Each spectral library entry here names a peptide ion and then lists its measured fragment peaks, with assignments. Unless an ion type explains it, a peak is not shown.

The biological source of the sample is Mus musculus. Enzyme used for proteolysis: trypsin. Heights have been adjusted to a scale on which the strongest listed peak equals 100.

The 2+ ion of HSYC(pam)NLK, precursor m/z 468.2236
	798.380[22] = y6
	711.346[8] = y5
	676.250[12] = b5
	658.240[3] = b5-H2O
	548.287[6] = y4
	459.217[14] = precursor-H2O++
	388.161[5] = b3
	374.238[4] = y3
	289.096[3] = int C(pam)N
	260.198[5] = y2
	225.098[14] = b2
	197.103[4] = a2
	147.113[24] = y1
	136.076[6] = immonium Y
	130.086[15] = y1-NH3
	129.102[33] = y1-H2O
	110.072[100] = immonium H
Assignment confidence: probable, 90%